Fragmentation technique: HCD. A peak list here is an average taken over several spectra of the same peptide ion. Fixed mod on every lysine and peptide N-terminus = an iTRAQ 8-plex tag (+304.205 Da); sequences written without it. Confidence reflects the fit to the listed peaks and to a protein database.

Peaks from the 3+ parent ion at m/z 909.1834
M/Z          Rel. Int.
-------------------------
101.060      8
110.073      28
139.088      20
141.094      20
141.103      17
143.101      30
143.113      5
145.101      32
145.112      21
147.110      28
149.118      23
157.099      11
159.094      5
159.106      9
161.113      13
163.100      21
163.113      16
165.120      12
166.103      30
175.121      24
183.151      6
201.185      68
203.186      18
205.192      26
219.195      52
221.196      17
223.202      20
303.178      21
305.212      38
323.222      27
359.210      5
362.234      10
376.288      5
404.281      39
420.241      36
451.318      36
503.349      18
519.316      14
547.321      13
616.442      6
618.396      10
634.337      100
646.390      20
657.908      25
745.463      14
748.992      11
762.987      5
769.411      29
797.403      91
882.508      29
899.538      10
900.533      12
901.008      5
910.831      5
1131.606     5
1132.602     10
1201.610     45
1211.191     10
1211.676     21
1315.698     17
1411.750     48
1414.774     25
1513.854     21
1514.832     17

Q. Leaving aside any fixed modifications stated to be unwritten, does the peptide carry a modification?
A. Modifications to report: none.

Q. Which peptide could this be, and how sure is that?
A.
- GQGVVHKPIPGWQSTLEQR	0.99

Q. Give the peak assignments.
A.
| m/z | ion |
|---|---|
| 175.121 | y1 |
| 303.178 | y2 |
| 1201.610 | y10 |
| 1411.750 | y12 |
| 362.234 | b1 |
| 547.321 | b3 |
| 646.390 | b4 |
| 745.463 | b5 |
| 657.908 | b7++ |
| 762.987 | b9++ |
| 618.396 | a4 |
| 110.073 | immonium H |
| 159.094 | immonium W |
| 305.212 | intact tag |

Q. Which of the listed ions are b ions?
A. b1, b3, b4, b5, b7 and b9.

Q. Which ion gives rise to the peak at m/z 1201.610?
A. Assignment for m/z 1201.610: y10, i.e. the last 10 residues (PGWQSTLEQR), charge 1+.

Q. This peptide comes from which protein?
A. Putative oxidoreductase YceM (yceM, P75931), residues 246 to 264.

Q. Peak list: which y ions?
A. y1, y2, y10 and y12.